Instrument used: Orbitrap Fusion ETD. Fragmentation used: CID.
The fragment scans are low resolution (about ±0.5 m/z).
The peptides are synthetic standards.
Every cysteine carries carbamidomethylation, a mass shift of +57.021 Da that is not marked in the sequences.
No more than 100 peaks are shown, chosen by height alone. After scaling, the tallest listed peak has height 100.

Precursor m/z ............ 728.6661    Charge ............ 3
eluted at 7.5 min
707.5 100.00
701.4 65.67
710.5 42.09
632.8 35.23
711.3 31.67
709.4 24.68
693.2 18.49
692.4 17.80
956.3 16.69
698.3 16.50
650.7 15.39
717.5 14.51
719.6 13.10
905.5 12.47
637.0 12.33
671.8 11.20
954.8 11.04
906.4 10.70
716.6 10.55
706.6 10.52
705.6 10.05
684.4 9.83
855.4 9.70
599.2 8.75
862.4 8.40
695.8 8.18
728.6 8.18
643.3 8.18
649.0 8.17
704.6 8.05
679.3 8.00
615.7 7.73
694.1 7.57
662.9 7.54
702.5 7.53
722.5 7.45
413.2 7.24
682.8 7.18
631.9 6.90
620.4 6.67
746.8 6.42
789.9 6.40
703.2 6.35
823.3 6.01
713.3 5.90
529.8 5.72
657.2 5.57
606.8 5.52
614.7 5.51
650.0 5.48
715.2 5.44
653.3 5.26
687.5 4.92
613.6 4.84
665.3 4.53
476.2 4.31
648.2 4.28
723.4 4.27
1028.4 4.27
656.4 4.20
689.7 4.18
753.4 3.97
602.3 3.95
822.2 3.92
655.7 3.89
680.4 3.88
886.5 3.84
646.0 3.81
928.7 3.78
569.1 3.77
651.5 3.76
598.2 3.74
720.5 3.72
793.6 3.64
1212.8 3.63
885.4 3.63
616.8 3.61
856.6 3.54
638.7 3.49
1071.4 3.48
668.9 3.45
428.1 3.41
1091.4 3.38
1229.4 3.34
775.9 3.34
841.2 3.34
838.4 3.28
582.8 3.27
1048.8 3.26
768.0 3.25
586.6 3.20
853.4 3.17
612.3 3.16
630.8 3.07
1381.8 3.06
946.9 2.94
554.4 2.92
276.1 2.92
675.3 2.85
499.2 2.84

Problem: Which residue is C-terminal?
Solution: Arginine, written R.

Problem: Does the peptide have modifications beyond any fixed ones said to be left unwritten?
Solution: Yes, the peptide is modified: oxidation on M1.

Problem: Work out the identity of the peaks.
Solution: y(3) (413.2) | y(5) (599.2) | y(7) (855.4) | y(8) (956.3) | y(15)++ (905.5) | b(10) (1091.4) | y(16)+++ or b(17)+++ (637.0) | y(16)++ or b(17)++ (954.8)

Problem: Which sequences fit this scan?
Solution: M(+15.99)GAVSCRQGQHTQQGEHTR, 99%